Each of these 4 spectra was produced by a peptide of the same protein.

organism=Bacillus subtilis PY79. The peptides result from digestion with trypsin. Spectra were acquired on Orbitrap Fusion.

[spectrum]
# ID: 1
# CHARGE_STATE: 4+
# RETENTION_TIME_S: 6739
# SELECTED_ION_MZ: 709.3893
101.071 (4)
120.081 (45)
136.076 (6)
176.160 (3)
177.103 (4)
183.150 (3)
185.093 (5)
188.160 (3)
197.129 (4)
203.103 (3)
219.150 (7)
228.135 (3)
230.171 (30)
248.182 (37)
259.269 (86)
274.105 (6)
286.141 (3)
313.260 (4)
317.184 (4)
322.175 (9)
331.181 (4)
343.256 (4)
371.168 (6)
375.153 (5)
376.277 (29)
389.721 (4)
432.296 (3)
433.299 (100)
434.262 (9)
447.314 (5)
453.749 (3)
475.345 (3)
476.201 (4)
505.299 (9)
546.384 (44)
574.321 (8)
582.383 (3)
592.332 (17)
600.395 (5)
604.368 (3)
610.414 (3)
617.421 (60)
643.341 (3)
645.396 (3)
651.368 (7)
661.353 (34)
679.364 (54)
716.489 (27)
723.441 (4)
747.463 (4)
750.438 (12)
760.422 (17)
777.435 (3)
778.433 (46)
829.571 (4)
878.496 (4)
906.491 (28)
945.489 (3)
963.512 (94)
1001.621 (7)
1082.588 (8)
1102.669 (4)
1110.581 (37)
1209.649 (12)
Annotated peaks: 101.071 immonium Q, 120.081 immonium F, 185.093 internal-TT-H2O, 203.103 internal-TT, 228.135 internal-VQ, 230.171 tag ion, 274.105 internal-TGD, 286.141 internal-GDI, 375.153 internal-TTGD, 376.277 y1, 433.299 y2, 434.262 b2, 505.299 b3, 546.384 y3, 574.321 b4-H2O, 592.332 b4, 600.395 y4-NH3, 617.421 y4, 651.368 a5, 661.353 b5-H2O, 679.364 b5, 716.489 y5, 750.438 a6, 760.422 b6-H2O, 778.433 b6, 829.571 y6, 878.496 a7, 906.491 b7, 963.512 b8, 1001.621 y8, 1082.588 a9, 1102.669 y9, 1110.581 b9, 1209.649 b10
Best candidate: (tmt)-GFASSVQGFVSSFTTTGDIVAIGK(tmt)
Estimated confidence: high

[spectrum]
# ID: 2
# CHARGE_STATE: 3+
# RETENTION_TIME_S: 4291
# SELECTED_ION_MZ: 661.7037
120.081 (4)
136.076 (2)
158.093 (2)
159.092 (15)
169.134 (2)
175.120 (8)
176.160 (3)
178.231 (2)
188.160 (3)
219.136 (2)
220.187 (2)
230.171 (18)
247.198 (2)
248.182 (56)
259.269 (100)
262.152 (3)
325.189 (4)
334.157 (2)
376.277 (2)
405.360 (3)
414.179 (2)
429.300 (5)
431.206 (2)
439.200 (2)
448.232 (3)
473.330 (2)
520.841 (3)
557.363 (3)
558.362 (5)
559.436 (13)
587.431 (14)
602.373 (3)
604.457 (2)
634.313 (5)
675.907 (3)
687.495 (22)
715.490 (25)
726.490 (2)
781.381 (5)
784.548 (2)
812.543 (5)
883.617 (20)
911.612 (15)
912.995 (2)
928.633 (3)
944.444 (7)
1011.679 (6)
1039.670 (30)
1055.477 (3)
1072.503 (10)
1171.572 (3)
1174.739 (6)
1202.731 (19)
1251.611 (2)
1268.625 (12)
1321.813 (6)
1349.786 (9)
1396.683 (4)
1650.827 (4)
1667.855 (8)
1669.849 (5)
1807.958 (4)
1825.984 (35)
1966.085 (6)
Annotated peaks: 120.081 immonium F, 136.076 immonium Y, 158.093 y1-NH3, 159.092 immonium W, 175.120 y1, 230.171 tag ion, 262.152 y2, 325.189 internal-QPV, 334.157 internal-FW, 431.206 y3-NH3, 439.200 internal-QYF, 448.232 y3, 559.436 a1, 587.431 b1, 634.313 y4, 687.495 a2, 715.490 b2, 781.381 y5, 784.548 a3, 812.543 b3, 883.617 a4, 911.612 b4, 944.444 y6, 1011.679 a5, 1039.670 b5, 1055.477 y7-NH3, 1072.503 y7, 1171.572 y8, 1174.739 a6, 1202.731 b6, 1268.625 y9, 1396.683 y10
Best candidate: (tmt)-K(tmt)QPVQYFWWSR
Estimated confidence: high

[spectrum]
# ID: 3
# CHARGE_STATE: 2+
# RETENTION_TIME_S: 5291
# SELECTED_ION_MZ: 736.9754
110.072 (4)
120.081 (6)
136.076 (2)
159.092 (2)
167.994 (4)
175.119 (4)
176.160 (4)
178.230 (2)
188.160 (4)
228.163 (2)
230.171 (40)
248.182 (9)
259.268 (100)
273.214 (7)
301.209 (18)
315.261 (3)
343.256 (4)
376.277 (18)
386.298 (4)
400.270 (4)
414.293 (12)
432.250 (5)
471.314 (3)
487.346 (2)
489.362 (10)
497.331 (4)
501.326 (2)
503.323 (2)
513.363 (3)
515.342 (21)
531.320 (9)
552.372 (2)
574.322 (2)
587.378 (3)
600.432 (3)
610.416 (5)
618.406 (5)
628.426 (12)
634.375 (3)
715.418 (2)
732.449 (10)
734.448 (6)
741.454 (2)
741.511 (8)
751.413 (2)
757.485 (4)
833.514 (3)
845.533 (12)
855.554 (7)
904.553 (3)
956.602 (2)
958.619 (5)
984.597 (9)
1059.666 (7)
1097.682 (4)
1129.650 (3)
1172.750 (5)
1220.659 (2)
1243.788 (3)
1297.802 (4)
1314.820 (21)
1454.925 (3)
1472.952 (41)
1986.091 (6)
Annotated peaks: 230.171 tag ion, 273.214 a1, 301.209 b1, 376.277 y1, 386.298 a2, 414.293 b2, 487.346 a3, 489.362 y2, 497.331 b3-H2O, 515.342 b3, 600.432 a4, 610.416 b4-H2O, 618.406 y3, 628.426 b4, 715.418 y4-NH3, 732.449 y4, 741.511 b5, 845.533 y5, 855.554 b6, 956.602 a7, 958.619 y6, 984.597 b7, 1059.666 y7, 1097.682 b8, 1172.750 y8, 1472.952 p
Best candidate: (tmt)-ALTILNELK(tmt)
Estimated confidence: high

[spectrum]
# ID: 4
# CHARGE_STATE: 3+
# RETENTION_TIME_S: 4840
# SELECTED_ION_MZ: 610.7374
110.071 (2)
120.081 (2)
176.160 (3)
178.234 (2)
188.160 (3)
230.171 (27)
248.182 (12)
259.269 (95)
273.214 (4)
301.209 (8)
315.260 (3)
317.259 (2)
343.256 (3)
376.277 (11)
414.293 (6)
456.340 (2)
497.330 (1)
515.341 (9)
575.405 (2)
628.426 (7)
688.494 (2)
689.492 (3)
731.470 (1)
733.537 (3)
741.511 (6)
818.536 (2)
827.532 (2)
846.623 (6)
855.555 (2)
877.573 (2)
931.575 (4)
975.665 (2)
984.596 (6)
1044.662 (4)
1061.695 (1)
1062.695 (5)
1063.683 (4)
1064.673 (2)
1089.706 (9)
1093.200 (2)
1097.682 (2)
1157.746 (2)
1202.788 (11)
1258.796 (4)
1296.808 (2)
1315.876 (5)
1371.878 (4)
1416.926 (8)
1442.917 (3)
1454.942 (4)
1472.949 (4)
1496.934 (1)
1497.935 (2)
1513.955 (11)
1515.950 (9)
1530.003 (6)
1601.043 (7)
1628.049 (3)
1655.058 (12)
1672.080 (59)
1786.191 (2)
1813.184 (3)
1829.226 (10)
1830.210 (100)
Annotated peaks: 230.171 tag ion, 273.214 a1, 301.209 b1, 376.277 y1, 414.293 b2, 497.330 b3-H2O, 515.341 b3, 628.426 b4, 733.537 y2, 741.511 b5, 846.623 y3, 855.555 b6, 975.665 y4, 984.596 b7, 1089.706 y5, 1097.682 b8, 1202.788 y6, 1315.876 y7, 1416.926 y8, 1454.942 b9, 1530.003 y9, 1830.210 p
Best candidate: (tmt)-ALTILNELK(tmt)K(tmt)
Estimated confidence: high

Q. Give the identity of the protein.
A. Putative adenine deaminase YerA (yerA, O34909).

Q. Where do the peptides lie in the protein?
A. ALTILNELK (127-135), ALTILNELKK (127-136), KQPVQYFWWSR (136-146), GFASSVQGFVSSFTTTGDIVAIGK (452-475).

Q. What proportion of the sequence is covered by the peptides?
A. Residue count: 44 covered of 580 total (8%).